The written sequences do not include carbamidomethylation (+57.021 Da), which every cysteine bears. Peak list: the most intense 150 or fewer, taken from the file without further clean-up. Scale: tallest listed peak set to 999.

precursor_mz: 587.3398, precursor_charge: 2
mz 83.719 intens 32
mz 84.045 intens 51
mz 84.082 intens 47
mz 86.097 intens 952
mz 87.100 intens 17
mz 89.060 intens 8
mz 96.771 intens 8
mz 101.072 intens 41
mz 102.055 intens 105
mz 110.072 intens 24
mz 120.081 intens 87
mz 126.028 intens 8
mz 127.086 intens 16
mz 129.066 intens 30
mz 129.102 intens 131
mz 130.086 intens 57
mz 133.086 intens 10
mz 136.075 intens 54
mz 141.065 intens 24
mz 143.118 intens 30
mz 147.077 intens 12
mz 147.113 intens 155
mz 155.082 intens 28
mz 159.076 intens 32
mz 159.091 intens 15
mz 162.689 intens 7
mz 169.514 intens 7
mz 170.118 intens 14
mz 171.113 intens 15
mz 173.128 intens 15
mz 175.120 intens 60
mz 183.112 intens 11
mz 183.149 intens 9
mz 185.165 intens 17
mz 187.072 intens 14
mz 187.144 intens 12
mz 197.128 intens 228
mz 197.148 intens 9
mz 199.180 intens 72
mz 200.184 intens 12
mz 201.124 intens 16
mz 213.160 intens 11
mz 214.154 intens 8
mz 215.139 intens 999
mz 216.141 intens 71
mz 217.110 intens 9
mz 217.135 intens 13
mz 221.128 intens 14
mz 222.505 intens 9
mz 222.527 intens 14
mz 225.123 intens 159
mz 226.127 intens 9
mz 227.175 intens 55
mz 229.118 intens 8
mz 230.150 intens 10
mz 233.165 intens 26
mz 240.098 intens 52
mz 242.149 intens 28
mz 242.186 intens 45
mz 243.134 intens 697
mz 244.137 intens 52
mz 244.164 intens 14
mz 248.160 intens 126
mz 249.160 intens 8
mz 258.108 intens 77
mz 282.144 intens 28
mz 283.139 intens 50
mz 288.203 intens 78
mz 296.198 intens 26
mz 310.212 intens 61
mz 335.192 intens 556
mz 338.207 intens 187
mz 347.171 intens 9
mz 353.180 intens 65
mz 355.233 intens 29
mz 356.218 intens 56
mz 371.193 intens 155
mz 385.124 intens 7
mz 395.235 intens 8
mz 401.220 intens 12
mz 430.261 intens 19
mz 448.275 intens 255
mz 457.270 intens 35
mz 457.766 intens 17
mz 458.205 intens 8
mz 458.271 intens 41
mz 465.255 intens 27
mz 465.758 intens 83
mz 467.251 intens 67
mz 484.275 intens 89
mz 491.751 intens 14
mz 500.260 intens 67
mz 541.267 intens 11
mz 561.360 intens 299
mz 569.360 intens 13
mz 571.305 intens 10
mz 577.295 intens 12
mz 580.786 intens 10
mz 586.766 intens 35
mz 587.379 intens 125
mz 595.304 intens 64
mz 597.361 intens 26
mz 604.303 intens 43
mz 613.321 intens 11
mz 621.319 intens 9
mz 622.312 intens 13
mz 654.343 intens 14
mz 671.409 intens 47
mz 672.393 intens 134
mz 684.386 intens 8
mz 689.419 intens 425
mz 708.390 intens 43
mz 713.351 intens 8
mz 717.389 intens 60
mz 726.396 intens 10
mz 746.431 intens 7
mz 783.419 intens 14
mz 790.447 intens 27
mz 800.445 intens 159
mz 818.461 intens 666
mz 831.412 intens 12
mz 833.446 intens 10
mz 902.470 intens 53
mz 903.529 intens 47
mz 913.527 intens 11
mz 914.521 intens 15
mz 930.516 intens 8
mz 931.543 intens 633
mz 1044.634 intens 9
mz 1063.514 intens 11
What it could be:
1) ELLEQLLSTK	0.99
Modified residues: none
Formula: C52H92N12O18
Calculated monoisotopic mass: 1172.6653 Da
Precursor error: -0.2 ppm
Cleavages seen: 9 of 9
Order not fixed by the main ion series: none
Explained peaks: immonium E-H2O at 84.045, immonium K-NH3 at 84.082, immonium L/I at 86.097, immonium L/I M+1 at 87.100, immonium Q at 101.072, a1 at 102.055, y1-H2O at 129.102, y1-NH3 at 130.086, y1 at 147.113, internal-LS-CO at 173.128, internal-LS-H2O at 183.112, internal-LL-CO at 199.180, internal-LL-CO M+1 at 200.184, internal-LS at 201.124, internal-QL-CO at 214.154, a2 at 215.139, a2 M+1 at 216.141, b2-H2O at 225.123, b2-H2O M+1 at 226.127, internal-LL at 227.175, y2-H2O at 230.150, internal-EQ-H2O at 240.098, internal-QL at 242.149, b2 at 243.134, b2 M+1 at 244.137, y2 at 248.160, internal-EQ at 258.108, y3 at 335.192, b3-H2O at 338.207, internal-LEQ-H2O at 353.180, internal-QLL at 355.233, b3 at 356.218, internal-LEQ at 371.193, y7-NH3^2+ at 401.220, y4-H2O at 430.261, y4 at 448.275, y8-H2O^2+ at 457.270, y8-NH3^2+ at 457.766, b4-H2O at 467.251, internal-LLEQ at 484.275, y5 at 561.360, b5-H2O at 595.304, b5 at 613.321, y6-H2O at 671.409, y6-NH3 at 672.393, y6 at 689.419, b6-H2O at 708.390, b6 at 726.396, y7-H2O at 800.445, y7 at 818.461, y8-H2O at 913.527, y8-NH3 at 914.521, y8 at 931.543, y9 at 1044.634

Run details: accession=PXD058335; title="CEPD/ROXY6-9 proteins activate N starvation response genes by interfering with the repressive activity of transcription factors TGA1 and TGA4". The biological source of the sample is Arabidopsis thaliana. Conditions of this sample: strain: Col-0; material: root; treatment: biotin 150 µM, 1 h; extract: streptavidin pull-down of biotinylated proteins. The proteins were cleaved with trypsin. For these measurements the instrument was Q Exactive HF. Multiply charged fragments may be listed at their singly charged m/z, since the data were charge-deconvoluted.